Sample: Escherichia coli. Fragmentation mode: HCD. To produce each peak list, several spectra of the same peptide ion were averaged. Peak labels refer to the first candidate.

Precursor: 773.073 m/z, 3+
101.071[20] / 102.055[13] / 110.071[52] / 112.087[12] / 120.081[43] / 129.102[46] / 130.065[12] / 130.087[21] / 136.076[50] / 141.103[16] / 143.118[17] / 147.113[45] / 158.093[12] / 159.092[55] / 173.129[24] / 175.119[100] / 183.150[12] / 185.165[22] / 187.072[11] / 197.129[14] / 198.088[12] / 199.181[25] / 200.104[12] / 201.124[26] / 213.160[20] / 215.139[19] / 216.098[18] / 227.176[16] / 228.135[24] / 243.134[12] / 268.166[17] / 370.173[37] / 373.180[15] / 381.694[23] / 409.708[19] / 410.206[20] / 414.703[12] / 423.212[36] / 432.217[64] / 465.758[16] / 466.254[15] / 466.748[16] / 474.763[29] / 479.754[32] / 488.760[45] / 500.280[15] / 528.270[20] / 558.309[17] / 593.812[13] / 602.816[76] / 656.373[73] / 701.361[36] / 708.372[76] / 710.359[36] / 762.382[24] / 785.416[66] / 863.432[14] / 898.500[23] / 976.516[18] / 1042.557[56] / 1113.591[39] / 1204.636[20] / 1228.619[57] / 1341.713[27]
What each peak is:
175.119 y1 +R
500.280 y4 +LPD
656.373 y6 +VG
785.416 y7 +E
898.500 y8 +L
1042.557 y10 +SG
1113.591 y11 +A
1228.619 y12 +D
1341.713 y13 +I
528.270 b4
762.382 b6 +PH
381.694 b6++
863.432 b7 +T
432.217 b7++
976.516 b8 +L
488.760 b8++
602.816 b10++ +ID
710.359 b13++ +ASG
158.093 y1-NH3
370.173 y3-NH3
373.180 b6-NH3++
423.212 b7-H2O++
479.754 b8-H2O++
593.812 b10-H2O++
701.361 b13-H2O++
187.072 int. DA
197.129 int. TL-H2O
198.088 int. ASG-H2O
199.181 int. LI-CO
215.139 int. TL
216.098 int. ASG
227.176 int. LI
243.134 int. LE
268.166 int. GLP
102.055 immonium E
110.071 immonium H
112.087 immonium R-NH3
159.092 immonium W
Top hit: WANRPHTLIDASGLEVGLPDR
Posterior probability: 0.99
Other contenders: none found
Chemical formula: C102H161N31O31 | Calculated monoisotopic mass: 2316.1975 Da | Intensity explained: 66% | Backbone bonds with an ion: 12 of 20 | Protein match: 2,3-bisphosphoglycerate-independent phosphoglycerate mutase (gpmI, P37689) | Residues: 39-59